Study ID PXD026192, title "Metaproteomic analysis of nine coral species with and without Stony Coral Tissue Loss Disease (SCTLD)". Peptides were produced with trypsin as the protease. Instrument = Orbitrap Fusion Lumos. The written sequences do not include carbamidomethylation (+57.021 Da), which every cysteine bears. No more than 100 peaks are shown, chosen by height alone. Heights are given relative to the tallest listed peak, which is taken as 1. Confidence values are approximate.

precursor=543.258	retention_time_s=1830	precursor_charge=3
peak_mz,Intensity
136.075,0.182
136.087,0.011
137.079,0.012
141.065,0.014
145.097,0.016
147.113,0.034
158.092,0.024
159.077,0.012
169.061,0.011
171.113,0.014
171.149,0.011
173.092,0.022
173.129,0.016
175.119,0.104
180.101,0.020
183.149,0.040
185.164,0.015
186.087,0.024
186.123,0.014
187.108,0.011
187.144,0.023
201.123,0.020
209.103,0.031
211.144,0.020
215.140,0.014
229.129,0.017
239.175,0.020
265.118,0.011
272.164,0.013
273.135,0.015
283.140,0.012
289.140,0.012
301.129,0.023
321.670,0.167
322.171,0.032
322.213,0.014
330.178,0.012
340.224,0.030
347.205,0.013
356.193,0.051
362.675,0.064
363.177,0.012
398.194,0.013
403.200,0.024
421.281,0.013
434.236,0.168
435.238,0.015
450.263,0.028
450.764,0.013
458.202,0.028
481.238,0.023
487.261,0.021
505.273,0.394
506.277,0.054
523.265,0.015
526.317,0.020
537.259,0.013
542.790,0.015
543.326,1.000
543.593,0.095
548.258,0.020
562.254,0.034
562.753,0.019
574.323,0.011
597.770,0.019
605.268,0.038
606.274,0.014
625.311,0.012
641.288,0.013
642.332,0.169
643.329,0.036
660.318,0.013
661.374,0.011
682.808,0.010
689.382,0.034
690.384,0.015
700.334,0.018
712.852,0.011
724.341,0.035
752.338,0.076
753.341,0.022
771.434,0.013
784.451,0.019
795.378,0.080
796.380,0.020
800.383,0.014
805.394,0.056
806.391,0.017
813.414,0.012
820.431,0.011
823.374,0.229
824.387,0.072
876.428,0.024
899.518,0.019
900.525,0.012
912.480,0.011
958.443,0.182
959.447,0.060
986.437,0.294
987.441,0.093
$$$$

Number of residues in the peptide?
The peptide is 14 residues long.

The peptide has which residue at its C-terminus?
Arginine, symbol R.

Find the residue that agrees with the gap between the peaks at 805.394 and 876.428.
Gap: 71.034 | Match: alanine (A) | Residue mass: 71.037

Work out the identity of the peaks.
y1 +R 175.119, y3 +TA 347.205, y4 +S 434.236, y5 +A 505.273, y6 +H 642.332, y6 2+ 321.670, y7 +Y 805.394, y7 2+ 403.200, y8 +A 876.428, y12 3+ 481.238, b4 458.202, b5 +F 605.268, b6 +F 752.338, b7 +A 823.374, b8 +Y 986.437, b9 2+ +H 562.254, b10 2+ +A 597.770, b11 2+ +S 641.288, y1-NH3 158.092, y2-NH3 229.129, y3-NH3 330.178, y5-H2O 487.261, y6-NH3 625.311, b2-H2O 169.061, b12-H2O 2+ 682.808, a2 159.077, a6 724.341, a7 795.378, a8 958.443, parent-H2O 3+ 537.259, int TA-CO 145.097, int TA 173.092, int HA 209.103, int YH-CO 273.135, int YH 301.129, Y immonium 136.075, Y immonium isotope 137.079, y6 2+ isotope 322.171, y4 isotope 435.238, y5 isotope 506.277, b9 2+ isotope 562.753, b5 isotope 606.274, b6 isotope 753.341, a7 isotope 796.380, y7 isotope 806.391, a8 isotope 959.447, b8 isotope 987.441

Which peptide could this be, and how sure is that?
ADRDFFAYHASTAR (confidence 0.99)